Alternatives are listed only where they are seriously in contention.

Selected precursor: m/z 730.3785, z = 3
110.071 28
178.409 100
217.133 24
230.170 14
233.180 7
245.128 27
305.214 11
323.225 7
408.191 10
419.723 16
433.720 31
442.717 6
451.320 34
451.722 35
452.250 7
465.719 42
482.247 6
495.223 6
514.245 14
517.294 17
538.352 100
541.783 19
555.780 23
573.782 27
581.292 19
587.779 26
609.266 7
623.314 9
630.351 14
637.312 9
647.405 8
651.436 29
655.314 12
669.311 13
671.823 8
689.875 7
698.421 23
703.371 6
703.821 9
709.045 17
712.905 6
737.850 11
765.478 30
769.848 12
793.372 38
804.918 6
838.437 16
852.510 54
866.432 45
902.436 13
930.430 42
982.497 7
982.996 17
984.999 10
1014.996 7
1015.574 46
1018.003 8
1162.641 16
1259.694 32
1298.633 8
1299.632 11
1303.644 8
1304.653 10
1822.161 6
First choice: (tmtpro)-M(ox)EPDHPFYSNISK(tmtpro), 99%
Modified residues: a TMTpro tag on the N-terminus, oxidation on M1 and a TMTpro tag on K13
Matched intensity: 62%
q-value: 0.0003
Precursor neutral mass: 2188.114 Da
Peptide ends: one end was not made by the enzyme
Annotated peaks: immonium H 110.071 | int(PF-CO) 217.133 | int(PF) 245.128 | intact tag 305.214 | int(PFY) 408.191 | y1 451.320 | b1 452.250 | b5++ 465.719 | int(PFYS) 495.223 | b6++ 514.245 | b2-CH4SO 517.294 | y2 538.352 | b2 581.292 | b7++ 587.779 | int(PFYSN) 609.266 | y8++ 630.351 | y3 651.436 | b8++ 669.311 | y9-H2O++ 689.875 | b9-H2O++ 703.821 | precursor-CH4SO+++ 709.045 | y4 765.478 | b10++ 769.848 | b4 793.372 | y11++ 804.918 | y5 852.510 | b5-CH4SO 866.432 | a5 902.436 | b5 930.430 | y6 1015.574 | y7 1162.641 | y8 1259.694

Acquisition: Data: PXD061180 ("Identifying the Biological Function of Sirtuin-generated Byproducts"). Species sampled: Homo sapiens. Experimental condition: strain: HCT116; material: cell lysate; extract: soluble fraction after 48-58 °C heat gradient; multiplexed treatments: water control, O-acetyl-ADP-ribose, ADP-ribose, nicotinamide, NAD, AMP (1 mM each). Peptides were generated by digestion with trypsin. Setup: Orbitrap Fusion Lumos, HCD.